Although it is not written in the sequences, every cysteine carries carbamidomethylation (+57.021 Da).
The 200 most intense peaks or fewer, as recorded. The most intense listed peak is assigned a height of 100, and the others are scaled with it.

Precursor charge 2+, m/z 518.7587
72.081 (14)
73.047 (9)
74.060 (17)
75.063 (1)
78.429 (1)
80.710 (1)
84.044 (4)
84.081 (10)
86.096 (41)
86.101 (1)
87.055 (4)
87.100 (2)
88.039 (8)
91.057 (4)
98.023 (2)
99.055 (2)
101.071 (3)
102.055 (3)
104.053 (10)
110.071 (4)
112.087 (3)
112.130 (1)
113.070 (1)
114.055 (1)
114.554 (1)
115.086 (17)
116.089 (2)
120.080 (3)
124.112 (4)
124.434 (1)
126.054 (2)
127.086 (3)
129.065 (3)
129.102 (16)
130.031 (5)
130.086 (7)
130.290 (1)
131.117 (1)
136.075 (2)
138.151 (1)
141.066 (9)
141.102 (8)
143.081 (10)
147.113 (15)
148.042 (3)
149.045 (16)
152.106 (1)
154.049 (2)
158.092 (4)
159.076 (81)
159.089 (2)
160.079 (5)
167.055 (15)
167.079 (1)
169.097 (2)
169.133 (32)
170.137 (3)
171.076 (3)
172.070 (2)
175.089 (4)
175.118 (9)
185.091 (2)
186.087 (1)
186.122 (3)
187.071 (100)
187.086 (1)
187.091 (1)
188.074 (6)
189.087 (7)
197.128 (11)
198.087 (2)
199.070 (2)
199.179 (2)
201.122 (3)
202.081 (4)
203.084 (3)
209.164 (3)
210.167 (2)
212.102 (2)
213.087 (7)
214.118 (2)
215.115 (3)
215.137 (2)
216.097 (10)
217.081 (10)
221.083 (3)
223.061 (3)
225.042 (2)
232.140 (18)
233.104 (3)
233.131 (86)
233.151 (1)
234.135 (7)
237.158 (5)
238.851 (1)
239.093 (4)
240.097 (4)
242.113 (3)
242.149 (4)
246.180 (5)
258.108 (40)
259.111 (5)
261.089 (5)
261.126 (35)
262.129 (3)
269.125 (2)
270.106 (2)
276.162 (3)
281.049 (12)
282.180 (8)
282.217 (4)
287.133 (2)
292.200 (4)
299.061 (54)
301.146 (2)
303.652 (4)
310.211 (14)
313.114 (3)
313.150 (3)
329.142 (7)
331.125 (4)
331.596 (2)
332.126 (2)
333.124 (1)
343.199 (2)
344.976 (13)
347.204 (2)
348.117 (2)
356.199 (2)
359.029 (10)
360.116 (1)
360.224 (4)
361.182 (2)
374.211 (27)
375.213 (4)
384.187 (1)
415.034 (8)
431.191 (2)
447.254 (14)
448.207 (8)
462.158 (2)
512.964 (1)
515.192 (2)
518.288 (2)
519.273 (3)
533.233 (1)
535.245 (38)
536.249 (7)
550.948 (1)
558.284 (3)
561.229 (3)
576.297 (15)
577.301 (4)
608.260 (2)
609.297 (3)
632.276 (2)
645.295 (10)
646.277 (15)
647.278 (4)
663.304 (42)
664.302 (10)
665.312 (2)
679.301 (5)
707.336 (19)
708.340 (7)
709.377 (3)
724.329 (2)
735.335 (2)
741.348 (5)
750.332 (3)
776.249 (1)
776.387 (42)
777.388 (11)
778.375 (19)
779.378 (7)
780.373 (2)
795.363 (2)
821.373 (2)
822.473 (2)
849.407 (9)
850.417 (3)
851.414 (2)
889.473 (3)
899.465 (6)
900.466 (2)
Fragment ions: y1 (175.12); y2 (232.14); y3 (361.18); y5 (535.25); y6 (663.30); y7 (776.39); y8 (889.47); b2 (261.13); b3 (374.21); y1-NH3 (158.09); y2-NH3 (215.12); y4-NH3 (431.19); y4-NH3 2+ (216.10); y6-H2O (645.30); y6-NH3 (646.28); b2-CH4SO (197.13); b3-CH4SO (310.21); b3-H2O (356.20); a2 (233.13); imm. E-H2O (84.04); imm. L/I (86.10); imm. Q (101.07); imm. E (102.06); imm. M (104.05); imm. R-NH3 (112.09); imm. L/I M+1 (87.10); a2 M+1 (234.14); b2 M+1 (262.13); b3 M+1 (375.21); y5 M+1 (536.25); y6-NH3 M+1 (647.28); y6 M+1 (664.30); y6 M+2 (665.31); y7 M+1 (777.39)
Best candidate: M(ox)LLQSSEGR [99%]
Intensity explained: 34% | Backbone bonds with an ion: 7 of 8 | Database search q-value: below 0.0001 | From protein: U5 small nuclear ribonucleoprotein 200 kDa helicase (SNRNP200, O75643) | Precursor neutral mass: 1035.503 Da | Order not shown by the fragments: none

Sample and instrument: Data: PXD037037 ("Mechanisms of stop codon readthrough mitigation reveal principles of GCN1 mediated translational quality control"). Species listed for the study: Caenorhabditis elegans and Homo sapiens. The peptides result from digestion with trypsin. Instrument: Q Exactive HF; fragmentation: HCD.